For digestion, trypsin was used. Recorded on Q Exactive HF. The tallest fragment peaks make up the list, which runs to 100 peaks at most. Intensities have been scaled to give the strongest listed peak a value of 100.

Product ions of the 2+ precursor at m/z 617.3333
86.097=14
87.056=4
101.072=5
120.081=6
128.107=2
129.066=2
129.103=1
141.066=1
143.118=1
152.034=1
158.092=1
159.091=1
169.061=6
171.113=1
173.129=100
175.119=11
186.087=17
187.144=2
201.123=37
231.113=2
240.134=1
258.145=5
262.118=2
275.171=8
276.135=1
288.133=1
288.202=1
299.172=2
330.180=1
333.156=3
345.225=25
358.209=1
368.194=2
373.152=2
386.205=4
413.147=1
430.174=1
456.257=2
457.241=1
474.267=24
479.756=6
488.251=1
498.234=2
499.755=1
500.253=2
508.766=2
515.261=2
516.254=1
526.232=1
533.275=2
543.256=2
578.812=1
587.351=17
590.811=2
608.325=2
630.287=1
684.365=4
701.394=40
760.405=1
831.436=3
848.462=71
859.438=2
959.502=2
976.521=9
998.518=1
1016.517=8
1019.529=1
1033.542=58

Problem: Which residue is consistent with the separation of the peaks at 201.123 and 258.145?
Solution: Observed difference: 57.022. Matching residue: glycine (G). Residue mass: 57.021.

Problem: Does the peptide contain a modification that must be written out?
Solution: No modification to report.

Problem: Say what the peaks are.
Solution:
* 175.12 = y1+ +R
* 288.20 = y2+ +I
* 345.23 = y3+ +G
* 474.27 = y4+ +E
* 587.35 = y5+ +L
* 701.39 = y6+ +N
* 848.46 = y7+ +F
* 976.52 = y8+ +Q
* 1033.54 = y9+ +G
* 201.12 = b2+ +SL
* 258.15 = b3+ +G
* 386.21 = b4+ +Q
* 533.28 = b5+ +F
* 760.41 = b7+ +NL
* 158.09 = y1-NH3+
* 456.26 = y4-H2O+
* 457.24 = y4-NH3+
* 684.37 = y6-NH3+
* 831.44 = y7-NH3+
* 959.50 = y8-NH3+
* 479.76 = y8-H2O++
* 1016.52 = y9-NH3+
* 508.77 = y9-NH3++
* 240.13 = b3-H2O+
* 368.19 = b4-H2O+
* 515.26 = b5-H2O+
* 630.29 = b6-NH3+
* 173.13 = a2+
* 358.21 = a4+
* 608.33 = precursor-H2O++
* 143.12 = internal LG-CO
* 171.11 = internal LG
* 186.09 = internal GQ
* 262.12 = internal FN
* 276.14 = internal QF
* 299.17 = internal LGQ
* 333.16 = internal GQF
* 86.10 = imm L/I
* 87.06 = imm N
* 101.07 = imm Q
* 120.08 = imm F

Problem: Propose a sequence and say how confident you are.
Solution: SLGQFNLEGIR, confident

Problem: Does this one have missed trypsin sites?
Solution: It has none.

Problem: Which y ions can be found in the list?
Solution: y1, y2, y3, y4, y5, y6, y7, y8 and y9.

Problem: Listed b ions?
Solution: b2, b3, b4, b5 and b7.